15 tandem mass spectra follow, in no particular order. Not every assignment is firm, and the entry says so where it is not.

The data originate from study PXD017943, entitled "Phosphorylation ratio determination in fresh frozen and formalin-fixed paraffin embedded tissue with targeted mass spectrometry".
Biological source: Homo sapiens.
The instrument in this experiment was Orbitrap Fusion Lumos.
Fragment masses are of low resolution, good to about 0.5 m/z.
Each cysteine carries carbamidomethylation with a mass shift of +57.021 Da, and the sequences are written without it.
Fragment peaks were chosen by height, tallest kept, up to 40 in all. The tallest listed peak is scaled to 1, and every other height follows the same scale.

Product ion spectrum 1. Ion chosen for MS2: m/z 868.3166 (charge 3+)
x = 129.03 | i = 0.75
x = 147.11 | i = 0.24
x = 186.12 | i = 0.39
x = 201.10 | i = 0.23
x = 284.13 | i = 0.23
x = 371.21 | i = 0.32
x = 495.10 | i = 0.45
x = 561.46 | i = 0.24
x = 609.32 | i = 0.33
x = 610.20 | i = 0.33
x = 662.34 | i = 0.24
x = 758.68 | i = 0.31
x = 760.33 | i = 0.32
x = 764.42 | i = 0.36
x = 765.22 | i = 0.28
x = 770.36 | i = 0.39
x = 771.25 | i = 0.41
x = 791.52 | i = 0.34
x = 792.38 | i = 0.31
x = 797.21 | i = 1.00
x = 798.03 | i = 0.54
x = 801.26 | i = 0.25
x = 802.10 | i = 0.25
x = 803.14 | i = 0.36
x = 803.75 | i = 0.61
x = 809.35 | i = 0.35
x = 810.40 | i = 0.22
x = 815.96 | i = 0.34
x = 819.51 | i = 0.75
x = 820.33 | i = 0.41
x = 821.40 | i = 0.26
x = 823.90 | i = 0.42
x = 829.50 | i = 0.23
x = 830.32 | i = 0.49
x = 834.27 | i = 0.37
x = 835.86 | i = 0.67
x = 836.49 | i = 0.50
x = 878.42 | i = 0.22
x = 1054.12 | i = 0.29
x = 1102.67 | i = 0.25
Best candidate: GKDS(+79.97)YETS(+79.97)QLDDQS(+79.97)AETHSHK (low) / GKDS(+79.97)YET(+79.97)SQLDDQS(+79.97)AETHSHK (low)
The site of the modification is ambiguous.
Fragment annotation, assuming the first: y1-H2O (129.03); y1 (147.11); b2 (186.12); y2 (284.13); y3 (371.21); y10-H3PO4++ (561.46); y5 (609.32); b6-H3PO4 (662.34); b6 (760.33); y7 (809.35); y7 isotope (810.40); prec-H3PO4+++ (835.86); y8-H3PO4 (878.42)

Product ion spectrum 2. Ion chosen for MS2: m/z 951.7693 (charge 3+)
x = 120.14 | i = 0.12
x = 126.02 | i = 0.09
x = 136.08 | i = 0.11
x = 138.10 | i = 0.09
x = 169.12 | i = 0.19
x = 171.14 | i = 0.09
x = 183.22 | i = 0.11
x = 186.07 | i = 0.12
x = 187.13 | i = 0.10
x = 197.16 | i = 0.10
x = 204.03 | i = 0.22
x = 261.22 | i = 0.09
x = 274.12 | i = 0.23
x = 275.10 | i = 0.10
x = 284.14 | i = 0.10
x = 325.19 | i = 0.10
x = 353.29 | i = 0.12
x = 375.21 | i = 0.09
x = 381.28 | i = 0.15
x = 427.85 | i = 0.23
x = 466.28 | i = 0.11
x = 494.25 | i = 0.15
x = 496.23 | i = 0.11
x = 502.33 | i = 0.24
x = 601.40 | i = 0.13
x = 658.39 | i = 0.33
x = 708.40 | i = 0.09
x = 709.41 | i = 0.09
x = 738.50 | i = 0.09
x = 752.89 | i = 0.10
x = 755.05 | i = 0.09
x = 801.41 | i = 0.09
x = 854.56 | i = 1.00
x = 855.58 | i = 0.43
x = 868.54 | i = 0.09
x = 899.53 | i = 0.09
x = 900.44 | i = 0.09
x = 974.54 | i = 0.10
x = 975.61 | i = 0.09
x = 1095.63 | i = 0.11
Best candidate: no confident match

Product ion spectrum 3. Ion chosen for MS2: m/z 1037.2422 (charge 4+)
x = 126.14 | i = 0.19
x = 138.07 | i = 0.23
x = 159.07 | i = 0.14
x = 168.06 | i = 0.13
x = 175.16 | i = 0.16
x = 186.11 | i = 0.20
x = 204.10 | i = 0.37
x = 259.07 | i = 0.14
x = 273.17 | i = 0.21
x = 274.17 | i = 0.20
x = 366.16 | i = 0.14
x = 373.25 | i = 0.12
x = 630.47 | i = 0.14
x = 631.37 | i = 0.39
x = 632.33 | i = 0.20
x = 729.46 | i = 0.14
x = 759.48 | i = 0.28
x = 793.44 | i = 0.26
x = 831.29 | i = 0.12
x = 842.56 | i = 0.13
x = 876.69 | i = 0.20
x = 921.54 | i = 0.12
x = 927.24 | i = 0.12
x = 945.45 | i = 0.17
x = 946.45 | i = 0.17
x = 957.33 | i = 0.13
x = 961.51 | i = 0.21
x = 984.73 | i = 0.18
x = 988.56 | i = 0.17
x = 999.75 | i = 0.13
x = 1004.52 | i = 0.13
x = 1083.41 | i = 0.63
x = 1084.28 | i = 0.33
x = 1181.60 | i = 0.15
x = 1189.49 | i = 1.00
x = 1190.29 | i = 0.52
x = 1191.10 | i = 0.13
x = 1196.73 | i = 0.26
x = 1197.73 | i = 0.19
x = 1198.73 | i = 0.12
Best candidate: unidentified

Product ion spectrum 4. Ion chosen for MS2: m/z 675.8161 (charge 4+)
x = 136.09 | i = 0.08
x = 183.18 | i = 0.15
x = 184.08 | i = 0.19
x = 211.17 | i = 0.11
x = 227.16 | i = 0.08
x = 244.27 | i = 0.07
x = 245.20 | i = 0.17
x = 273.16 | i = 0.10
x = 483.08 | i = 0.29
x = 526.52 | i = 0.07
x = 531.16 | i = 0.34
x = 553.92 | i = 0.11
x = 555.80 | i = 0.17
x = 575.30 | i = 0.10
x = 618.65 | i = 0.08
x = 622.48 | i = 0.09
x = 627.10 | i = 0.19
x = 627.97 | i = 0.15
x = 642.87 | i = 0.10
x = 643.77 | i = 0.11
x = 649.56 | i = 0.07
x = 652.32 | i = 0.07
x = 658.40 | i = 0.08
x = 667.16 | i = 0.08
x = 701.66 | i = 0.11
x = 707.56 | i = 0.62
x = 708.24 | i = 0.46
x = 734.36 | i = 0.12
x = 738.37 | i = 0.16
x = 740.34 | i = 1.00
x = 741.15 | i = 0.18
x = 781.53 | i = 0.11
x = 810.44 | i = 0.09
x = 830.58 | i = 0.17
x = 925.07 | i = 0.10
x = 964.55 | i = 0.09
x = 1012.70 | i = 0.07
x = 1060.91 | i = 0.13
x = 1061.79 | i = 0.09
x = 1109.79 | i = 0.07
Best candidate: unidentified

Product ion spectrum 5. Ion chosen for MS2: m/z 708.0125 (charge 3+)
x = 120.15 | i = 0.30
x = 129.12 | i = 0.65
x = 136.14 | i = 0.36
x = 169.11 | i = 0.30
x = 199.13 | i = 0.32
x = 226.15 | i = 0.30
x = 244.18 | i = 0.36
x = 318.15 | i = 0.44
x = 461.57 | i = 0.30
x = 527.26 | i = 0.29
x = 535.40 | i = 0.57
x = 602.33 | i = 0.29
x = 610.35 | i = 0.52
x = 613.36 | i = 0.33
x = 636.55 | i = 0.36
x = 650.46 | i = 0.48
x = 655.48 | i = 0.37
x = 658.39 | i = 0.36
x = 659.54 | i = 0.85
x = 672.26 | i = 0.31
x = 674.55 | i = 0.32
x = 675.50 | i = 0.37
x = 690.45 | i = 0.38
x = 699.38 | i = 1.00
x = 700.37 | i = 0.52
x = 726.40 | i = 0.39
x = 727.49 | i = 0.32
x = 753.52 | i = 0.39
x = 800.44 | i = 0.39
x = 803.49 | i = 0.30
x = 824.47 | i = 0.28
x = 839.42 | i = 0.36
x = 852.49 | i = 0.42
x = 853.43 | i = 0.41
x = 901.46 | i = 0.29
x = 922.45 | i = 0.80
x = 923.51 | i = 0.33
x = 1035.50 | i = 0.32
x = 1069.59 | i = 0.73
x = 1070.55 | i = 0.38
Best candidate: RSS(+79.97)SDLITLPATTPPCPTK (very low) / RSSS(+79.97)DLITLPATTPPCPTK (very low) / RS(+79.97)SSDLITLPATTPPCPTK (very low)
The site of the modification is ambiguous.
Fragment annotation, assuming the first: a1 or y1-H2O (129.12); b2-H2O (226.15); b2 (244.18); b9++ (527.26); y10++ (535.40); y5 (602.33); prec-H3PO4+++ (675.50); y6 (699.38); y6 isotope (700.37); b6 (726.40); y7 (800.44); b7 (839.42); y8 (901.46); b8-H2O (922.45); b8-H2O isotope (923.51); y10 (1069.59); y10 isotope (1070.55)

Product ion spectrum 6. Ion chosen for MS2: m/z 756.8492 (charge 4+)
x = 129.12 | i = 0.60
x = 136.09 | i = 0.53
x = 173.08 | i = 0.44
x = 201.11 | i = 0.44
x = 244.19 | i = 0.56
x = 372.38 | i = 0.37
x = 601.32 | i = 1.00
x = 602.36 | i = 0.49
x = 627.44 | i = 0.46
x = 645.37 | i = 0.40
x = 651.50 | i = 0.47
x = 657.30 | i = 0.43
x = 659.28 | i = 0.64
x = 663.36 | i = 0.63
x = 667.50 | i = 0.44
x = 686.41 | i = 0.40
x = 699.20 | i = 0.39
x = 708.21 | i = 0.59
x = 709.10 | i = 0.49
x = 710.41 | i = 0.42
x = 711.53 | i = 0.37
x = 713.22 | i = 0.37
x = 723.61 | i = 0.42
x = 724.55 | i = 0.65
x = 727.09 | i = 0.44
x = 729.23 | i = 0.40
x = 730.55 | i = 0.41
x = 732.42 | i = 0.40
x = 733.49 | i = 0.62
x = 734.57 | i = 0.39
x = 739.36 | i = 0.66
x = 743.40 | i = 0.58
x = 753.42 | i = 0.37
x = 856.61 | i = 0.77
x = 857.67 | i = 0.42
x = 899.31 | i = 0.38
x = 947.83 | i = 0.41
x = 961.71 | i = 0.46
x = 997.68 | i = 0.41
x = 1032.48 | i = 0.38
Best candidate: unassigned

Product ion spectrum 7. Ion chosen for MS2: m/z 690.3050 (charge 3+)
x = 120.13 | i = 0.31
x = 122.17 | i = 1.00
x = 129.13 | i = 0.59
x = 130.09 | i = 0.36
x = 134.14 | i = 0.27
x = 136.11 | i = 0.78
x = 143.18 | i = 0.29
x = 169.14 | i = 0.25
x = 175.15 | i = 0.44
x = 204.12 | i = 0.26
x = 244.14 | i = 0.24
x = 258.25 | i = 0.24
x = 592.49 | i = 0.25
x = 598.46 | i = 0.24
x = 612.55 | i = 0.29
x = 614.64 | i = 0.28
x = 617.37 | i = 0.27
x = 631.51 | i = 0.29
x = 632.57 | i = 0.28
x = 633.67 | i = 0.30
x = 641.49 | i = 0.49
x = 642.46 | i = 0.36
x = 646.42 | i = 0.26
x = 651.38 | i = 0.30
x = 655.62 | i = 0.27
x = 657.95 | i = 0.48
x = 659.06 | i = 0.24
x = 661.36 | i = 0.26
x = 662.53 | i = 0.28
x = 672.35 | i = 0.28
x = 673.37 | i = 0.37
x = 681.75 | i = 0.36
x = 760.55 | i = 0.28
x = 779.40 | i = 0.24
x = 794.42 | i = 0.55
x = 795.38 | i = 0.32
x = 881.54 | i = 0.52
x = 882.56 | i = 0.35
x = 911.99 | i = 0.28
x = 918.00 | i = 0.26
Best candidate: no peptide assigned

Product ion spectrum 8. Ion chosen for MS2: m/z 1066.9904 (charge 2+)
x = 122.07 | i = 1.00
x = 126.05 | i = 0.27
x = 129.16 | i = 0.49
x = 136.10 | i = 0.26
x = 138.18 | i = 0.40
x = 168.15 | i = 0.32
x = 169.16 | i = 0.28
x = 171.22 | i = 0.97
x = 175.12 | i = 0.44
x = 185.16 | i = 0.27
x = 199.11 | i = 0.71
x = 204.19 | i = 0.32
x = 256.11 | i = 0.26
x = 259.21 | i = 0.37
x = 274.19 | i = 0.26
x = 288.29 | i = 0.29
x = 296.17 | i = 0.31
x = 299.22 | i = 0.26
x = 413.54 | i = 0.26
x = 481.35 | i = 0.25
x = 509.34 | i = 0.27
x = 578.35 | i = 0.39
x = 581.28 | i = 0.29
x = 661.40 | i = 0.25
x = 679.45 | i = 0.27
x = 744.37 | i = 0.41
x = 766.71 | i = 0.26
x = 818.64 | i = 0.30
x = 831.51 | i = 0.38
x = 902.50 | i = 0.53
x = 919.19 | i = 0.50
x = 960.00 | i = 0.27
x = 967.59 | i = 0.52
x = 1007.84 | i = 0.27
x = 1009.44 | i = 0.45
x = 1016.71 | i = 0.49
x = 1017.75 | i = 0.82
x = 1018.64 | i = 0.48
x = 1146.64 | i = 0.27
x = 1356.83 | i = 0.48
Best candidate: TPPSNLS(+79.97)PIEDASPTEELR (high) / TPPS(+79.97)NLSPIEDASPTEELR (very low)
The site of the modification is ambiguous.
Modifications: phosphorylation on S7
Matched intensity: 40%
Backbone bonds with an ion: 11 of 18
Fragment annotation, assuming the first: a2 (171.22); y1 (175.12); b2 (199.11); y2 (288.29); b3 (296.17); y9++ (509.34); b7-H3PO4 (679.45); y6 (744.37); y7 (831.51); y8 (902.50); y18-H3PO4++ (967.59); y18++ (1016.71); y10 (1146.64); y12 (1356.83)

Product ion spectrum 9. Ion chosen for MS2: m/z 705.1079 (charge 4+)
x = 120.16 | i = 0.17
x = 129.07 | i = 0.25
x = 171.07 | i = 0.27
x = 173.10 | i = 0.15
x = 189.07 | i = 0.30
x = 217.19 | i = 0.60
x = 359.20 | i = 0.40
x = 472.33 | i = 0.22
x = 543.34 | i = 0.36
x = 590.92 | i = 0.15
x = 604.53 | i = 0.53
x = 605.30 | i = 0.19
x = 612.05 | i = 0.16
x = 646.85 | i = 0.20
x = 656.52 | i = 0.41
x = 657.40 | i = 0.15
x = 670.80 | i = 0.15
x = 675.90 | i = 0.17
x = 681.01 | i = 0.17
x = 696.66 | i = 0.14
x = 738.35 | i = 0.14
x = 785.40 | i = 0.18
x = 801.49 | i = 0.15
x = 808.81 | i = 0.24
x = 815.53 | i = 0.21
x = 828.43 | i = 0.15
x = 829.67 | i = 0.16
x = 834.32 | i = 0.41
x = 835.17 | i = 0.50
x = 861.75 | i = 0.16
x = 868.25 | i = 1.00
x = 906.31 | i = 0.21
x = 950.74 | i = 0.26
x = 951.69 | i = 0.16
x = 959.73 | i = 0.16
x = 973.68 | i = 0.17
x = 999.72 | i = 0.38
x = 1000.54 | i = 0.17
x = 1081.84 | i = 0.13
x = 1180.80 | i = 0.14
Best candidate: not identified

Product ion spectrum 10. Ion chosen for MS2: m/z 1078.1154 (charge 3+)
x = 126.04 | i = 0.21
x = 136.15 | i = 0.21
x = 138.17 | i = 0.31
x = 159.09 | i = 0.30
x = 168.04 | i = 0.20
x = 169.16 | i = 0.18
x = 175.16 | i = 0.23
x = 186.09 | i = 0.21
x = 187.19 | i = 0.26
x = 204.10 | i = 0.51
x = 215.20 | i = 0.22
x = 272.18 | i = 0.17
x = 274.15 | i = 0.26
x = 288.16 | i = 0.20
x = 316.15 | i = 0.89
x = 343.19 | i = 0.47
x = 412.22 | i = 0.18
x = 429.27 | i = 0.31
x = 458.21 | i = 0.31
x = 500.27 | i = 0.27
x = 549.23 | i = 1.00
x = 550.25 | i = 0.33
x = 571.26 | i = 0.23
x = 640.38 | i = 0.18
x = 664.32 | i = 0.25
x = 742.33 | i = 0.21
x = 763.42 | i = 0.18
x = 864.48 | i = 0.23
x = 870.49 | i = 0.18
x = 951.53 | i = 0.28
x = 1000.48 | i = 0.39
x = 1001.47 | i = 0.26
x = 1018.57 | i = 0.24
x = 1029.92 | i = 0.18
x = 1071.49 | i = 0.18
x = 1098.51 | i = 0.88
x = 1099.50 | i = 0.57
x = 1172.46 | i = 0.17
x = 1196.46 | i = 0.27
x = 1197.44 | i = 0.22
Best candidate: no reliable match

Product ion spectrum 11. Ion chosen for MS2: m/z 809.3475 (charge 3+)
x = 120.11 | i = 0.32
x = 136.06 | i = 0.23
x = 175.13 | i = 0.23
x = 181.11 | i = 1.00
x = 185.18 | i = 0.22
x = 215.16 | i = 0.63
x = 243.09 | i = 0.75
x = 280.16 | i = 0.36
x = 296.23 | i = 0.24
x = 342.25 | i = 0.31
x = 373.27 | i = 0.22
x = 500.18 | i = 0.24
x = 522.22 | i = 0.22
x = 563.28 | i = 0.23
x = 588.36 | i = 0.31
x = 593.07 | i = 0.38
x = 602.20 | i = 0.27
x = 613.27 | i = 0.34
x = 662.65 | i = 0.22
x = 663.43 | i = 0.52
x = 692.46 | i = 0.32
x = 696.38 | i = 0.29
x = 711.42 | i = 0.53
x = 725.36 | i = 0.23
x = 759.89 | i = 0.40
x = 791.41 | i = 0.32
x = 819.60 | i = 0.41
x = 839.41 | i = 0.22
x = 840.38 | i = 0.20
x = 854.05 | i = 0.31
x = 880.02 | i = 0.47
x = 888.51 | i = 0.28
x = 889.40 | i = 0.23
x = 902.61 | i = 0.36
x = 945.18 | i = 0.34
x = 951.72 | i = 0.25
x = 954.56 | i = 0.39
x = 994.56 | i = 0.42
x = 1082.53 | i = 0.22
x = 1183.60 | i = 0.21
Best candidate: ELVLS(+79.97)S(+79.97)PEDLTQDFEEMKR (very high)
Modifications: phosphorylation on S5 and phosphorylation on S6
Matched intensity: 36%
Backbone bonds with an ion: 10 of 18
Fragment annotation: Imm-F (120.11); y1 (175.13); a2 (215.16); b2 (243.09); b3 (342.25); y4 (563.28); b10-H2O++ (613.27); y5 (692.46); y13++ (819.60); y6 (839.41); y14-H3PO4++ (854.05); y7 (954.56); y8 (1082.53); y9 (1183.60)

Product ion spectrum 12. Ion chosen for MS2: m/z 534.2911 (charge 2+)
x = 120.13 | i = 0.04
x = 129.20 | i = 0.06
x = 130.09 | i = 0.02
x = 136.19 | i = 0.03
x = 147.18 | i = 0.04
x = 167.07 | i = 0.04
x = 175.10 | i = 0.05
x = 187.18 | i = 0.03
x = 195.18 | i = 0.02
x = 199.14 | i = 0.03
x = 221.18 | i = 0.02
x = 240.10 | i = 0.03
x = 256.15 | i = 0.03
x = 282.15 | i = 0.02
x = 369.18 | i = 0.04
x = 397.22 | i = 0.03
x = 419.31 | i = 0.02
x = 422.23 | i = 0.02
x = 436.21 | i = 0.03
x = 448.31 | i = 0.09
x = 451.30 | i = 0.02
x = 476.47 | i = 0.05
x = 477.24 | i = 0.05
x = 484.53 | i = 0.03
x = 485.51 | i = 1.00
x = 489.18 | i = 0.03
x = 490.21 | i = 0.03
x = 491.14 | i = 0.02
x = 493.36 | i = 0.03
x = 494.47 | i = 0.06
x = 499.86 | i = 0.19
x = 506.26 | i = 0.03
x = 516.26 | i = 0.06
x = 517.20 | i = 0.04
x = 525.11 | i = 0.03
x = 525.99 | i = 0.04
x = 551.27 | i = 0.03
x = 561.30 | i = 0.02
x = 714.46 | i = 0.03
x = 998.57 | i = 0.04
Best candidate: unidentified

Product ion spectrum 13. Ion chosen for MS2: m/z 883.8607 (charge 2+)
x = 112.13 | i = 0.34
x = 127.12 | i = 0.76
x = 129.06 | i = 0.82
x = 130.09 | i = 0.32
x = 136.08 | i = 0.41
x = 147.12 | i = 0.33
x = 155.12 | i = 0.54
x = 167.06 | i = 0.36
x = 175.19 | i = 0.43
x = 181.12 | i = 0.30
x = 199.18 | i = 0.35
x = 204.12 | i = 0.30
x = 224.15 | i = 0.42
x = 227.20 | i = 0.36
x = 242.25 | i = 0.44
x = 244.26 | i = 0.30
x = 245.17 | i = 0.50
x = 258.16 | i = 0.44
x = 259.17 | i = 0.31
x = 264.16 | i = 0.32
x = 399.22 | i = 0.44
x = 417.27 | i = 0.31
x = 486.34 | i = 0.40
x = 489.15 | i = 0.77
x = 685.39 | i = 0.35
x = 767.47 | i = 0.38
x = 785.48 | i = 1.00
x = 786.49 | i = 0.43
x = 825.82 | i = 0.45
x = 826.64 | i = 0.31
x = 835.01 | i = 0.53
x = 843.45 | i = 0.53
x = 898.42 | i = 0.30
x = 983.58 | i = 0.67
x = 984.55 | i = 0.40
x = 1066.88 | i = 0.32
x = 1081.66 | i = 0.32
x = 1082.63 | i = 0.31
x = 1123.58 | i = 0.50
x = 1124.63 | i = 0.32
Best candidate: no reliable match

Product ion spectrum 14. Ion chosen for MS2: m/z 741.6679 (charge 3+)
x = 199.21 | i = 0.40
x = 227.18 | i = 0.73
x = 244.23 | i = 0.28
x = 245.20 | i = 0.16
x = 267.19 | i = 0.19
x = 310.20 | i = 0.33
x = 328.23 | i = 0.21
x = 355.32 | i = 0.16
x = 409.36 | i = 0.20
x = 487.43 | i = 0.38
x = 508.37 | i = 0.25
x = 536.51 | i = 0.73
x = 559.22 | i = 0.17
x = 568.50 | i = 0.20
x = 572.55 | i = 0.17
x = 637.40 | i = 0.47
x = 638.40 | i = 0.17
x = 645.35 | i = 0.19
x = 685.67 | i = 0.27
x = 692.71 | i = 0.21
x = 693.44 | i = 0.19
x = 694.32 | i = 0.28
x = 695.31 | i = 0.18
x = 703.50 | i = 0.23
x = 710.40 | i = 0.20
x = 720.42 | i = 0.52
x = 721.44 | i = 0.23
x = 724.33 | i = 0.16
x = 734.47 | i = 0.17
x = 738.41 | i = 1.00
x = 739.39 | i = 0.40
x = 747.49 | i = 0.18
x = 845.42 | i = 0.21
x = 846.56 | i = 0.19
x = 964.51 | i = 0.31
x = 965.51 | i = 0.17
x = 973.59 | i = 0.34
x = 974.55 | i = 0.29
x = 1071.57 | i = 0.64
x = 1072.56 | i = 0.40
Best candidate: HEGLAETPETSPESLSFS(+79.97)PK (moderate) / HEGLAETPETSPESLS(+79.97)FSPK (very low)
The site of the modification is ambiguous.
Fragment annotation, assuming the first: y2-NH3 (227.18); y2 (244.23); b2 (267.19); a4 or b8-H2O++ (409.36); y9-H3PO4++ (487.43); b5 (508.37); y9++ (536.51); b6 (637.40); b6 isotope (638.40); y5 (645.35); a7 (710.40); b7-H2O (720.42); b7-H2O isotope (721.44); b14-H2O++ (724.33); y13-H2O++ (734.47); b7 (738.41); b7 isotope (739.39); y7-H3PO4 (747.49); y7 (845.42); b9 (964.51); b9 isotope (965.51); y9-H3PO4 (973.59); y9 (1071.57); y9 isotope (1072.56)

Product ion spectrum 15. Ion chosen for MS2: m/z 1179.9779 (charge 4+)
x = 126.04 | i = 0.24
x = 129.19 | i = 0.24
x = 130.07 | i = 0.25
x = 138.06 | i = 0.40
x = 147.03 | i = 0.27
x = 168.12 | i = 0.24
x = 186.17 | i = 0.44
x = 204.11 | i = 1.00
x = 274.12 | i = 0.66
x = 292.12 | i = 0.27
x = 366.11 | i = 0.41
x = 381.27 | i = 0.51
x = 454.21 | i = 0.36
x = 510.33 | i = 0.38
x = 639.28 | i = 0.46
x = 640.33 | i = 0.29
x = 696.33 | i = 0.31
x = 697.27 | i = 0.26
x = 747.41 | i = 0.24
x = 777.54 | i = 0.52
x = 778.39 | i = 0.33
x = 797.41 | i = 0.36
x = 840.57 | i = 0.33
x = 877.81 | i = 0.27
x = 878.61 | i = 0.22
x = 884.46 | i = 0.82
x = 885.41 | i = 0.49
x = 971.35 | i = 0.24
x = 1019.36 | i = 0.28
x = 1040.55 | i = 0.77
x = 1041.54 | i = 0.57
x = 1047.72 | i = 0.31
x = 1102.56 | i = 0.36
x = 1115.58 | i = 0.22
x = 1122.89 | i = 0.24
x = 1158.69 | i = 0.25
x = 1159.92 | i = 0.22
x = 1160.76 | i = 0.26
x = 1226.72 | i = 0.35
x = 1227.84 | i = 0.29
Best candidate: no peptide assigned